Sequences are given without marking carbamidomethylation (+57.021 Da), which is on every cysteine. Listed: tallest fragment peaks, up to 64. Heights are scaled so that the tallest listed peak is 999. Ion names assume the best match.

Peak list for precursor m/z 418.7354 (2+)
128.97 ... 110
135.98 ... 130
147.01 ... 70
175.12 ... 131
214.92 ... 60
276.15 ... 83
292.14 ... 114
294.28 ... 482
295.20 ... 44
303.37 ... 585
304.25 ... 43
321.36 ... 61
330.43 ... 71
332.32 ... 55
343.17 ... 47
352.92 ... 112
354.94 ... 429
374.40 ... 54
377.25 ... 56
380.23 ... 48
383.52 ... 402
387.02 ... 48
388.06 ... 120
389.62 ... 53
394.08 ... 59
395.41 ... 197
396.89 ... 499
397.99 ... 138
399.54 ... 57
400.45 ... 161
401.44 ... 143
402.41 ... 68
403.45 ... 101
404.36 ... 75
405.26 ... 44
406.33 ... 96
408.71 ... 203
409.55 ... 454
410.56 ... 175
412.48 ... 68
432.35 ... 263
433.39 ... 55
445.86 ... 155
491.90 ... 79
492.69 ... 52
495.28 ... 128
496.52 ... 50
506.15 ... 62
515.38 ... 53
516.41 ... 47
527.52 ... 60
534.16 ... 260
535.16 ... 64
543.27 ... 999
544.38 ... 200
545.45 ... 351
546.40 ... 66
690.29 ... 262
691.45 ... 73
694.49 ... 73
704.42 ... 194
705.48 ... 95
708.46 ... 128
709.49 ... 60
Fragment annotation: 128.97 = b2; 135.98 = imm(Y); 175.12 = y1; 292.14 = b3; 303.37 = y2; 354.94 = y5^2; 383.52 = y6^2; 409.55 = parent-H2O^2; 432.35 = y3; 433.39 = y3 M+1; 527.52 = y4-H2O; 534.16 = b5; 535.16 = b5 M+1; 545.45 = y4; 546.40 = y4 M+1; 708.46 = y5; 709.49 = y5 M+1
Sequence: AGYLEKR [0.99]
Modified residues: none
Chemical formula: C37H61N11O11
Monoisotopic mass: 835.4552 Da
Error: +1.2 ppm
Share of listed intensity explained: 37%
Protein's organism: Mus musculus
Precursor neutral mass: 835.456 Da
Residues the ladder does not order: none

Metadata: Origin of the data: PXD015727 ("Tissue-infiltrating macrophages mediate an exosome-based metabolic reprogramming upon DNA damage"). Organism of origin: Mus musculus. Experimental condition: run type: fraction series; material: bone marrow-derived macrophage conditioned medium; medium: serum-free medium; time: 24 hours culture; extract: SDS-PAGE gel slices, in-gel trypsin digest. Digestion protease: trypsin. Instrument for these spectra: LTQ Orbitrap. Fragment masses are of low resolution, good to about 0.5 m/z.